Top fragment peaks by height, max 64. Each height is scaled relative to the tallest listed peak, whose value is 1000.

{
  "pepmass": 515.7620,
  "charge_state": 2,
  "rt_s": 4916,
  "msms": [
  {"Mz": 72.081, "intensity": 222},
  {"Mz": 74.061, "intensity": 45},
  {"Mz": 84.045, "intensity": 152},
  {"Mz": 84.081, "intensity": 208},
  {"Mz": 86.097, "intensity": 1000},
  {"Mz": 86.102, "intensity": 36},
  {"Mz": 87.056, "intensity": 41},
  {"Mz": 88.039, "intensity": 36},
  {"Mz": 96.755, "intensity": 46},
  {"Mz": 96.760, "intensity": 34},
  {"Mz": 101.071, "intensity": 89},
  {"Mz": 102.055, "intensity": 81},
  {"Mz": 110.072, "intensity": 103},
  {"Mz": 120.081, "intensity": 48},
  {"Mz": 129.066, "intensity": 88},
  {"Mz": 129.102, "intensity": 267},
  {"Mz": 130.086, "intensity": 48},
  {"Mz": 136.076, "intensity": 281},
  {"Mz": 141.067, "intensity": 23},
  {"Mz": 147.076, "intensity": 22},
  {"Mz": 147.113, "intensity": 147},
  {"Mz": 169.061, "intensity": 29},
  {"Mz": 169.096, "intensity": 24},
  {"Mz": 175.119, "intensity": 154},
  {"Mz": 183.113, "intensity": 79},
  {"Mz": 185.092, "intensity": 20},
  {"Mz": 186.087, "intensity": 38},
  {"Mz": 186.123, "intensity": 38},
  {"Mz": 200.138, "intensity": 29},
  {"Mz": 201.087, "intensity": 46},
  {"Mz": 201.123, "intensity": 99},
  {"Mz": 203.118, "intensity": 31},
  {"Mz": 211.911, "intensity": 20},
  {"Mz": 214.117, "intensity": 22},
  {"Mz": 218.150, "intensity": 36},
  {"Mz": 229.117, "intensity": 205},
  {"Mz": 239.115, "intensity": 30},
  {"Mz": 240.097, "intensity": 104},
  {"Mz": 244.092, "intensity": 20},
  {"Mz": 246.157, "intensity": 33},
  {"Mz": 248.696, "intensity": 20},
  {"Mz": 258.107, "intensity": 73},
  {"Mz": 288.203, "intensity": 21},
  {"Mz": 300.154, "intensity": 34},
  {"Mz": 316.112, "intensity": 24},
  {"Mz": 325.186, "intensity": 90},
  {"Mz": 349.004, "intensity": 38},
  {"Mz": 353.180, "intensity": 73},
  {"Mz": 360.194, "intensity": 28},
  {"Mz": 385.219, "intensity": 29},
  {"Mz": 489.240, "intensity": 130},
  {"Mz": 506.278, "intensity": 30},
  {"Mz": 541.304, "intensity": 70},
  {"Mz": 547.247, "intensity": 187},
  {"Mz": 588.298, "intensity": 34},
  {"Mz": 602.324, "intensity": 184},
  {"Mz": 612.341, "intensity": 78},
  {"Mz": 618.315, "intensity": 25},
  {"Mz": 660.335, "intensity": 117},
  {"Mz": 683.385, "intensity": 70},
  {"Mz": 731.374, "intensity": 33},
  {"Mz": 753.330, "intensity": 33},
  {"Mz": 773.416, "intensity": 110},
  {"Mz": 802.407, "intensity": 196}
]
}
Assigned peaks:
175.119,y1
246.157,y2
360.194,y3
489.240,y4
602.324,y5
731.374,y6
802.407,y7
229.117,b2
300.154,b3
201.123,a2
316.112,int(DAE)
84.045,Imm-E-H2O
86.097,Imm-L/I
87.056,Imm-N
88.039,Imm-D
102.055,Imm-E
Putative peptide: LDAEIENAR
Estimated confidence: high
Modified residues: none | Monoisotopic mass: 1029.5091 Da | Mass error: +0.3 ppm | Explained intensity: 42% | Bonds covered: 7 of 8 | Protein: Epidermal growth factor receptor substrate 15-like 1 (TRIADDRAFT_58856, B3S3V2) | Position in protein: 451-459 | Measured neutral mass: 1029.509 Da | Residues whose order the peaks leave open: L1-D2

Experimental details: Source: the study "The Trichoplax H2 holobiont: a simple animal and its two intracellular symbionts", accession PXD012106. The sample derives from Trichoplax sp. H2. Cleaved with trypsin. Instrument = Q Exactive; fragmentation = HCD.